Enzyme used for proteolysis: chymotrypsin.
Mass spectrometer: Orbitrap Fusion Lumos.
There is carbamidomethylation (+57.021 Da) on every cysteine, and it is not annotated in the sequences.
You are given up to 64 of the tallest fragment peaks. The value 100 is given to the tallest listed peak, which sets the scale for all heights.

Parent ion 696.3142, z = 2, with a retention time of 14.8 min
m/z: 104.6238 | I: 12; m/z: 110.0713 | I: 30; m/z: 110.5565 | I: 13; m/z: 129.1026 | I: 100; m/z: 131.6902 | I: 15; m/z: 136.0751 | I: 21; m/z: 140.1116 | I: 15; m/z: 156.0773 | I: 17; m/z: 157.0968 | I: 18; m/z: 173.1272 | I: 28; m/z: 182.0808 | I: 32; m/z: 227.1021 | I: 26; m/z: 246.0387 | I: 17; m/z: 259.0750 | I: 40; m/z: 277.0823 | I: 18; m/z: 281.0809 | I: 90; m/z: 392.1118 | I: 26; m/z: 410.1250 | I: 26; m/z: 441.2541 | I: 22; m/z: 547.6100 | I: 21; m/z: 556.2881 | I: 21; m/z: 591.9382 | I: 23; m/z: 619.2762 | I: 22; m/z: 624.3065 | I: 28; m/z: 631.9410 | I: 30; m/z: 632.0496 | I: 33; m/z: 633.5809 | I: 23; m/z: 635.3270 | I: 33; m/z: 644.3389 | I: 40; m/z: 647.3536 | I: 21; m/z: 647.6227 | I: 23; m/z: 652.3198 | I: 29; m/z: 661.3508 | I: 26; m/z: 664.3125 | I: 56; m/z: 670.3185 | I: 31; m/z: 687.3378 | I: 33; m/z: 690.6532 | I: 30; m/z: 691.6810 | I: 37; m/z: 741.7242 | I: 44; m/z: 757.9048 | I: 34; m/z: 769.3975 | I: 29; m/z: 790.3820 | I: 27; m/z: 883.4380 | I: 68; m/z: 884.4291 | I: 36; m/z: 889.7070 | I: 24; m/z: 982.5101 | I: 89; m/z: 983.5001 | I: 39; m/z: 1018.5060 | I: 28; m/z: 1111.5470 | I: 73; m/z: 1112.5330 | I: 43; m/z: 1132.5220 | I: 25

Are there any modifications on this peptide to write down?
Yes. Present: oxidation on M12.

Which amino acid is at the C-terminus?
Aspartate (D).

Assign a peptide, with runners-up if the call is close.
1. RGQVGGDVNVEM(ox)D (high, 99%)

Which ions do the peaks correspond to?
281.0809 -> y2 +M(ox)D, 410.1250 -> y3 +E, 441.2541 -> b4, 670.3185 -> b7 +GGD, 769.3975 -> b8 +V, 883.4380 -> b9 +N, 982.5101 -> b10 +V, 1111.5470 -> b11 +E, 556.2881 -> b11^2+, 392.1118 -> y3-18, 652.3198 -> b7-18, 664.3125 -> prec-64^2+

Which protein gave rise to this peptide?
Keratin, type I cytoskeletal 14 (KRT14, P02533), residues 261 to 273.

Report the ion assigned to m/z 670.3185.
Peak at m/z 670.3185, assigned b7: the first 7 residues (RGQVGGD), charge 1+.

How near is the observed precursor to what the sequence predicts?
m/z (calc) = 696.3146; error = -0.6 ppm.